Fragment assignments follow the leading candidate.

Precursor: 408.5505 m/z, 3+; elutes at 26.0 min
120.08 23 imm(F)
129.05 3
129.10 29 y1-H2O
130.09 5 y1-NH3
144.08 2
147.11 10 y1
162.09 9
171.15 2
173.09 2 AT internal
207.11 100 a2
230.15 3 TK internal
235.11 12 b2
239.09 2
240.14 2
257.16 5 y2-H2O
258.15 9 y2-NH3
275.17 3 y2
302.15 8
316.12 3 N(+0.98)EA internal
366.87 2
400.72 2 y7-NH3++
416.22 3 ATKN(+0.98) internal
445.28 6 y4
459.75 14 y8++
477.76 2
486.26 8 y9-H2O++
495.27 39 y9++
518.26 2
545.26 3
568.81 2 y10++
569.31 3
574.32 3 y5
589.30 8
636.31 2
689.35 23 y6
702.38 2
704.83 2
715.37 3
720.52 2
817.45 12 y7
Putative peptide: SFATKN(+0.98)EAVQK (firm)
PTMs: deamidation on N6 | Chemical formula: C53H86N14O19 | Monoisotopic mass: 1222.6194 Da | Mass error: +8.4 ppm | Explained intensity: 84% | Source protein: DNA excision repair protein ERCC-6-like (ERCC6L, Q2NKX8) | Residues: 835-845 | Observed mass: 1222.630 Da | Order not fixed by the main ion series: A8-V9

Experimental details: The material is from Homo sapiens. The peptides come from proteins digested with trypsin. The peptide ions were fragmented by HCD.